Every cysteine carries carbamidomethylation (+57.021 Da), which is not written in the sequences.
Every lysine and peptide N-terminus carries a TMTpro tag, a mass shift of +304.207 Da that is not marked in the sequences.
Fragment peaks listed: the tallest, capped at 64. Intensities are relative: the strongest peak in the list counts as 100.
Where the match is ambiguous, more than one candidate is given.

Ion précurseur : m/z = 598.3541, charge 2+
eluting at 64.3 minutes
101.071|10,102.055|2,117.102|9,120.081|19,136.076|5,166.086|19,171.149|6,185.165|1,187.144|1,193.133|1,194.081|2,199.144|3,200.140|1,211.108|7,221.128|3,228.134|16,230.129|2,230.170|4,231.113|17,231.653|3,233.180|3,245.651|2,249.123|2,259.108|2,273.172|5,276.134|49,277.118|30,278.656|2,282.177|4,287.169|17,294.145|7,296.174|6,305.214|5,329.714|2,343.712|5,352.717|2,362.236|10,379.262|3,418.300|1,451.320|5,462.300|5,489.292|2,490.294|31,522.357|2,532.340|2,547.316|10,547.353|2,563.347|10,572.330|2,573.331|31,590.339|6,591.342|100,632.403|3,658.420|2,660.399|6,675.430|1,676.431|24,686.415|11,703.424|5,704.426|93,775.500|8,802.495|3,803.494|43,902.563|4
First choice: GQTLVVQF
Assignment confidence: very high, 99%
Molecular formula: C49[13C]7H91N11[15N]2O15
Explained intensity: 77%
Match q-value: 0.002
Species: Homo sapiens
Peptide ends: one end was not made by the enzyme
Order not shown by the fragments: none
Annotated peaks:
166.086  y1+
294.145  y2+
362.236  b1+
490.294  b2+
591.342  b3+
704.426  b4+
803.494  b5+
902.563  b6+
276.134  y2-H2O+
277.118  y2-NH3+
573.331  b3-H2O+
686.415  b4-H2O+
462.300  a2+
563.347  a3+
676.431  a4+
775.500  a5+
171.149  int VV-CO
199.144  int VV
200.140  int VQ-CO
228.134  int VQ
101.071  immonium Q
120.081  immonium F
305.214  intact tag

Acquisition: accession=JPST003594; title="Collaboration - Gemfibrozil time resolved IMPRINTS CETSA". Sample origin: Homo sapiens. The sample: strain: PC3; fraction: 12. Enzyme: trypsin. MS instrument: Q Exactive | fragmentation: HCD.